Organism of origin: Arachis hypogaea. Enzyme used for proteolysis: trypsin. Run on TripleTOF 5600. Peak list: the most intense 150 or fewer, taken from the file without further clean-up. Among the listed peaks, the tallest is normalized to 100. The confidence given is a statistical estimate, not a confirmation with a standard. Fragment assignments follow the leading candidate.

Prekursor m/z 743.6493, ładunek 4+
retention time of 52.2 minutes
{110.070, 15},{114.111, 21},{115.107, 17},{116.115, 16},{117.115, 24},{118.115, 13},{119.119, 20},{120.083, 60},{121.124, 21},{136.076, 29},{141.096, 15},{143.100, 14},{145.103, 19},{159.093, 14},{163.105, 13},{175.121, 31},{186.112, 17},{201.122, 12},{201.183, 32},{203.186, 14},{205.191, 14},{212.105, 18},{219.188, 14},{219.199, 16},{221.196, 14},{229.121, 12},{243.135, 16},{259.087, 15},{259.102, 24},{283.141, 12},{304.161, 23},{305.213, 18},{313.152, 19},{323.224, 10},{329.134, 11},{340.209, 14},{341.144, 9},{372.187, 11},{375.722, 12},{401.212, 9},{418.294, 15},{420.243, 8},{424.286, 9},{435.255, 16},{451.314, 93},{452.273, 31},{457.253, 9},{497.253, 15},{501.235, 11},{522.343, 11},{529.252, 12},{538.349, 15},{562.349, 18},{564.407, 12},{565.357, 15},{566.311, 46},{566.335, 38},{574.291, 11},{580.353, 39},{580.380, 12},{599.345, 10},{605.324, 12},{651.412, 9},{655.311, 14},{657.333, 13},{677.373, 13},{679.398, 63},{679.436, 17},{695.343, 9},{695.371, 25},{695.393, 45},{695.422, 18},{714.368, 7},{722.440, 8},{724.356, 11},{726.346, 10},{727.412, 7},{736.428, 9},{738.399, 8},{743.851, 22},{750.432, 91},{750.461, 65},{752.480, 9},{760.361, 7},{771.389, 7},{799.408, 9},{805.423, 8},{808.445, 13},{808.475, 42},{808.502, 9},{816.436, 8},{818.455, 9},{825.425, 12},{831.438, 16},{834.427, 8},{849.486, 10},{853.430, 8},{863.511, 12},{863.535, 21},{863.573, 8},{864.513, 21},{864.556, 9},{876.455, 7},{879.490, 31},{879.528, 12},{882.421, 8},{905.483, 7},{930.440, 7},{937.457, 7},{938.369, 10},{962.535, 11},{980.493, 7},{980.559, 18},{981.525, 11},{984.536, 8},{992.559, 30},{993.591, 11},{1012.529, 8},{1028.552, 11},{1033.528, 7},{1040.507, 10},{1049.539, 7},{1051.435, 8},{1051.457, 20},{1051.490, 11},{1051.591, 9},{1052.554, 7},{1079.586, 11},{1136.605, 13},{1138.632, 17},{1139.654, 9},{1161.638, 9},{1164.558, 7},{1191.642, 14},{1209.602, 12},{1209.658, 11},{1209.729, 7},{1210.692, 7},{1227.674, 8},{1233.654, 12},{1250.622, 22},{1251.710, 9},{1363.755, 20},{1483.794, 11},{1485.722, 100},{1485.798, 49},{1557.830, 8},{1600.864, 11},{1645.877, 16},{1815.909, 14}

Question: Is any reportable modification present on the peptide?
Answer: Yes. What should be reported: an iTRAQ 8-plex tag on the N-terminus and an iTRAQ 8-plex tag on K23.

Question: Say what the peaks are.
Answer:
tag reporter	114.111
tag reporter	115.107
tag reporter	116.115
tag reporter	117.115
tag reporter	118.115
tag reporter	119.119
internal-SGN	259.102
tag ion	305.213
internal-SGNI	372.187
a1	424.286
y1	451.314
b1	452.273
y2-H2O	562.349
b2	566.335
y2	580.353
y9++	605.324
a3	651.412
y3-H2O	677.373
b3	679.398
y3	695.393
a4	722.440
b4	750.432
y4	808.475
b5	863.535
y5	879.490
y6-H2O	962.535
y6	980.559
y17-H2O++	981.525
b6	992.559
y7	1051.591
b7	1079.586
b8	1136.605
y8	1138.632
y9-H2O	1191.642
y9	1209.658
b9-NH3	1233.654
b10	1363.755
b13-H2O	1645.877

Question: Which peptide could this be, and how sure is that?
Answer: [iTRAQ8plex]-FNLALESGNIQTAVASATAIDEK[iTRAQ8plex] (high)

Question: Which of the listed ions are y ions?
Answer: y1, y2, y3, y4, y5, y6, y7, y8 and y9.

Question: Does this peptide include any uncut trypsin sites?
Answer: Zero missed sites.

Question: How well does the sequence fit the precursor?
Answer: Expected m/z 743.6604; deviation -14.9 ppm.